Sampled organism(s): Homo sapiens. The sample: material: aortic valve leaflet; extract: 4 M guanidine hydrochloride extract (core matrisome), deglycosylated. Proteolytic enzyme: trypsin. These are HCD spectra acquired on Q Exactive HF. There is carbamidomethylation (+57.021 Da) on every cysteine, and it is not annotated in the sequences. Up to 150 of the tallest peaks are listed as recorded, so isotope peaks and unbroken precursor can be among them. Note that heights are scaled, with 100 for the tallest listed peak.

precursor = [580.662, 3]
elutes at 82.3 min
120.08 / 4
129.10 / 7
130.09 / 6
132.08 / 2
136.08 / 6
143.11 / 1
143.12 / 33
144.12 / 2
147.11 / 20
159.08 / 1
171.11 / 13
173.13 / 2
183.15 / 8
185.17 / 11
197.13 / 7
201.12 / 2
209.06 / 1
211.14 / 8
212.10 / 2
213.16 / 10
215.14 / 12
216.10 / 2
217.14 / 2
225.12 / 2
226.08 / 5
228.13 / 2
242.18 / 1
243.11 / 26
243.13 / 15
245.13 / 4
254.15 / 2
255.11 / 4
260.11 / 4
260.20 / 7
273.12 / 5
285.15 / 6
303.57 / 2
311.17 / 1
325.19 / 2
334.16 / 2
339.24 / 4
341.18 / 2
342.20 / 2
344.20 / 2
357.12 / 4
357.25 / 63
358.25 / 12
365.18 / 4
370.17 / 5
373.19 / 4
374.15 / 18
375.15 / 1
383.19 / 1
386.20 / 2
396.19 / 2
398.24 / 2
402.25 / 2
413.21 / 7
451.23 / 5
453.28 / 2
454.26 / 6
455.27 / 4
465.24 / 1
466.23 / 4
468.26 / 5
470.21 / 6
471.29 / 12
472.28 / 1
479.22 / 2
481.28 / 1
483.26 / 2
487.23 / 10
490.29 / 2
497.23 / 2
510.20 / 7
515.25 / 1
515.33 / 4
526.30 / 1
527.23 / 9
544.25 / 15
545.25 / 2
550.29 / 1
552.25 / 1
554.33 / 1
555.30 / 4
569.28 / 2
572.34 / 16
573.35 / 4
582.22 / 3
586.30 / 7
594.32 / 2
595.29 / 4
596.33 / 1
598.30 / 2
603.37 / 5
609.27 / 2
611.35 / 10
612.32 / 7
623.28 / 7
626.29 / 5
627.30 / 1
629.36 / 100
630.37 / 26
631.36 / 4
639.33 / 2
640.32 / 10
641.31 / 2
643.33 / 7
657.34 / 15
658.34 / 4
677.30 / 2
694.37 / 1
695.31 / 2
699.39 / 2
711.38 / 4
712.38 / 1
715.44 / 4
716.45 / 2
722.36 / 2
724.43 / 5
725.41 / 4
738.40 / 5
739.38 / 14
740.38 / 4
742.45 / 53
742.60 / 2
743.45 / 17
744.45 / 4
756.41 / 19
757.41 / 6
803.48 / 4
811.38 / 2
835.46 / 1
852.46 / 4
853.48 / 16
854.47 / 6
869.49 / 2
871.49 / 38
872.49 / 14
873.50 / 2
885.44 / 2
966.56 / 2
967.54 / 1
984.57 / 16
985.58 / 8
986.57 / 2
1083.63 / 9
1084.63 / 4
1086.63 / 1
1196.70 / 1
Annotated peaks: 629.36: y6, 357.25: y3, 742.45: y7, 871.49: y8, 143.12: a2, 630.37: y6 13C, 243.11: internal NQ, 147.11: y1, 756.41: b7, 374.15: internal NQM, 743.45: y7 13C, 572.34: y5, 984.57: y9, 853.48: y8-H2O, 657.34: b6, 243.13: internal IE, 544.25: b5, 739.38: b7-NH3, 872.49: y8 13C, 171.11: b2, 215.14: internal IE-CO, 471.29: y4, 358.25: y3 13C, 185.17: internal IV-CO, 487.23: internal LNQM, 611.35: y6-H2O, 213.16: internal IV, 640.32: b6-NH3, 527.23: b5-NH3, 211.14: internal PL, 183.15: internal PL-CO, 985.58: y9 13C, 129.10: y1-H2O, 413.21: b4, 260.20: y2, 454.26: y4-NH3, 285.15: b3, 130.09: y1-NH3, 757.41: b7 13C, 273.12: internal GTN, 370.17: internal GTNP, 738.40: b7-H2O, 724.43: y7-H2O, 373.19: internal QMI, 245.13: internal MI, 339.24: y3-H2O, 658.34: b6 13C, 740.38: b7-NH3 13C, 744.45: y7 13C2, 852.46: b8-NH3, 631.36: y6 13C2, 255.11: internal GTN-H2O, 573.35: y5 13C, 260.11: internal QM, 225.12: internal IE-H2O, 217.14: internal MI-CO, 396.19: b4-NH3, 228.13: internal LN, 639.33: b6-H2O, 216.10: internal TN, 453.28: y4-H2O, 342.20: internal VIE, 641.31: b6-NH3 13C, 545.25: b5 13C, 325.19: internal NPL, 873.50: y8 13C2, 869.49: b8, 212.10: internal NP, 144.12: a2 13C, 966.56: y9-H2O, 386.20: internal LGTN, 375.15: internal NQM 13C, 159.08: internal GT, 554.33: y5-H2O, 242.18: y2-H2O
Best hit: GLNQMIVIELGTNPLK
Estimated probability: 99%
Elemental formula: C77H134N20O23S
Matched intensity: 78%
From protein: Decorin (DCN, P07585)
Residues: 172-187
Protein's organism: Homo sapiens
Termini: one end was not made by the enzyme